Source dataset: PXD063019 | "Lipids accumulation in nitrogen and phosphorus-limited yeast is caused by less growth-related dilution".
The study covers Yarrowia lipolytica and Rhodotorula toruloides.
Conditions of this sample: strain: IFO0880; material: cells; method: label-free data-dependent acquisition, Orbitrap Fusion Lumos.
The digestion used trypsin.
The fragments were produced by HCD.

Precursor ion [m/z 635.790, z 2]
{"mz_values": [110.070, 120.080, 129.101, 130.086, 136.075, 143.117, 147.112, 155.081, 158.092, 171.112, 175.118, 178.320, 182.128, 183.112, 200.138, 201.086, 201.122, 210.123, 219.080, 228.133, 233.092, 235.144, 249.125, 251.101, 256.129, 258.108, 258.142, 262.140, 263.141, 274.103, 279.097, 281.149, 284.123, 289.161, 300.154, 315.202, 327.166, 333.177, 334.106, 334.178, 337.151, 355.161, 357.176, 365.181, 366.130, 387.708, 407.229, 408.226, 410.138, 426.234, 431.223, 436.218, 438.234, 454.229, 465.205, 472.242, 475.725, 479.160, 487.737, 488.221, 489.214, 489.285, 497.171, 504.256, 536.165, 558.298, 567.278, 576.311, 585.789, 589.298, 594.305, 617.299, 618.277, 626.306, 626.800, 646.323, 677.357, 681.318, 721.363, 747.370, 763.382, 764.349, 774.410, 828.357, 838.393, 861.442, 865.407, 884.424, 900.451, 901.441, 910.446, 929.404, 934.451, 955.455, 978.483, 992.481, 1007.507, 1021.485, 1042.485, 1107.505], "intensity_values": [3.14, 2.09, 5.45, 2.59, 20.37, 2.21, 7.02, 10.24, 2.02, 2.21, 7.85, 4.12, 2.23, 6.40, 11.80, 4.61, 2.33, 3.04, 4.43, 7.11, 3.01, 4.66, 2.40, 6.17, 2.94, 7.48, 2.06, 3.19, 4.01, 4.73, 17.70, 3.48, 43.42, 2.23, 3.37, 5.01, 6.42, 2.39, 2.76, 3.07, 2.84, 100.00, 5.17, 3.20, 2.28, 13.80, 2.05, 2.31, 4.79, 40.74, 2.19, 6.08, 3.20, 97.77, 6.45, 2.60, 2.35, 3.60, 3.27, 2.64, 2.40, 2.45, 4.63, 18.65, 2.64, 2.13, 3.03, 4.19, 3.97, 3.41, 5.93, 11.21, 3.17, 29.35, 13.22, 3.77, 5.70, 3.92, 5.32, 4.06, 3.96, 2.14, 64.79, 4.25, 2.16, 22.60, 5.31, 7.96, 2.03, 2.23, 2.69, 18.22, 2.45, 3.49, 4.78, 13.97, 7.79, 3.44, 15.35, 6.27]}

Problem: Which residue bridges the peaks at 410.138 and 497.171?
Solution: The separation is 87.033, consistent with serine (S) at residue mass 87.032.

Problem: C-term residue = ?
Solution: R = arginine.

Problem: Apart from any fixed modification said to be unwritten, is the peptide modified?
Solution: No, none.

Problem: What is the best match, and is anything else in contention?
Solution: YDMSPTSSINR
Probability: 0.99
Next best: nothing close

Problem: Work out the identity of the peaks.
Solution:
y7	774.410
y8	861.442
immonium Y	136.075
b2	279.097
y9	992.481
y7++	387.708
y1	175.118
y10	1107.505
a2	251.101
y6	677.357
b3	410.138
b4	497.171
y5	576.311
b4-H2O	479.160
y9-H2O++	487.737
internal DMS	334.106
y2	289.161
y8++	431.223
y5-H2O	558.298
y1-NH3	158.092

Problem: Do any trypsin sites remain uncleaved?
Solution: No, none.